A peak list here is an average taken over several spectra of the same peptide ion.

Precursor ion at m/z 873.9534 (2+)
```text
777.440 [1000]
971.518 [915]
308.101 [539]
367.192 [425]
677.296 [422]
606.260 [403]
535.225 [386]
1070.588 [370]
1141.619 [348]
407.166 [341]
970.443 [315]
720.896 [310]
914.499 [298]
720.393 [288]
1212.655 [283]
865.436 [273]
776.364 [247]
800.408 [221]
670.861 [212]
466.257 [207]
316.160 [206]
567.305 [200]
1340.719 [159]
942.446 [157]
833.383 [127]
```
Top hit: FC(cam)VQAAVGHPLTVYGK, 99%
Elemental formula: C80H123N21O21S; Monoisotopic mass: 1745.8923 Da; Explained intensity: 98%; Cleavages seen: 12 of 15; Residues the ladder does not order: P10-L11, Y14-K16
Assigned peaks:
```text
777.440 [1000] "y7"
971.518 [915] "y9"
308.101 [539] "b2"
367.192 [425] "y3"
677.296 [422] "b6"
606.260 [403] "b5"
535.225 [386] "b4"
1070.588 [370] "y10"
1141.619 [348] "y11"
407.166 [341] "b3"
970.443 [315] "b9"
720.896 [310] "y14++ isotope"
914.499 [298] "y8"
720.393 [288] "y14++"
1212.655 [283] "y12"
865.436 [273] "parent-NH3++"
776.364 [247] "b7"
800.408 [221] "y15++"
670.861 [212] "y13++"
466.257 [207] "y4"
316.160 [206] "none"
567.305 [200] "y5"
1340.719 [159] "y13"
942.446 [157] "a9"
833.383 [127] "b8"
```

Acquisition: The sample was prepared from Zea mays. The peptide ions were fragmented by CID.